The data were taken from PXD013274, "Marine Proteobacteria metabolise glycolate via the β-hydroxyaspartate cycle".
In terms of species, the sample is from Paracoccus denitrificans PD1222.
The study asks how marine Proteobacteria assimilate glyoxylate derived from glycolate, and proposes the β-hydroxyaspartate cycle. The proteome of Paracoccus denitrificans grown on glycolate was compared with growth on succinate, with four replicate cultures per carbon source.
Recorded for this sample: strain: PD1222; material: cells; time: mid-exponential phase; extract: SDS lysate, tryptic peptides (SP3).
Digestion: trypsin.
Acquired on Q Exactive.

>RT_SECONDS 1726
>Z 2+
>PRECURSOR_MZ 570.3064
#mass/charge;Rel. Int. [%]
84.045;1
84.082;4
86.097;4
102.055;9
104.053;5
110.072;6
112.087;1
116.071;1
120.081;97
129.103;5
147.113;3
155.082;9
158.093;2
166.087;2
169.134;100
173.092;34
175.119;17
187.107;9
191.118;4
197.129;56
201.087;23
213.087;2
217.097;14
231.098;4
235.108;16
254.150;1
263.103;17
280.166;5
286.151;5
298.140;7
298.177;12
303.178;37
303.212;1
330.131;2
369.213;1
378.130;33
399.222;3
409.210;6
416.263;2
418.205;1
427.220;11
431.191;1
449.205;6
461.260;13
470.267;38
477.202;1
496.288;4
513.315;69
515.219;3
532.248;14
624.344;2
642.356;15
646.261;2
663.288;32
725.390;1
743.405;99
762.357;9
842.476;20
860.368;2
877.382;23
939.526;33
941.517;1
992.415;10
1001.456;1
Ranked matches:
  AEPVTEPGAIR | almost certain
Theoretical neutral mass: 1138.5982 Da; Error: +0.0 ppm; Matched intensity: 43%; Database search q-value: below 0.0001; Source protein: Malonyl CoA-acyl carrier protein transacylase (Pden_1770, A1B2X3); Location: 234-244; Precursor neutral mass: 1138.598 Da; Residues whose order the peaks leave open: A1-E2, G8-I10
Peak assignments: Imm-E-H2O at 84.045, Imm-L/I at 86.097, Imm-E at 102.055, Imm-R-NH3 at 112.087, y1-NH3 at 158.093, a2 at 173.092, y1 at 175.119, b2 at 201.087, internal PVT-H2O at 280.166, b3 at 298.140, internal PVT at 298.177, y4 at 416.263, internal EPVT at 427.220, y9-H2O++ at 461.260, y9++ at 470.267, y5-NH3 at 496.288, y5 at 513.315, y6-H2O at 624.344, y6 at 642.356, y7-H2O at 725.390, y7 at 743.405, y8 at 842.476, y9 at 939.526
Likely co-fragmented peptide: FDDVMNDQR (2+), giving b2 at 263.103, y2 at 303.178, b3 at 378.130, y3 at 418.205, b4 at 477.202, y4 at 532.248, y5 at 663.288, y6 at 762.357, y7 at 877.382, y8 at 992.415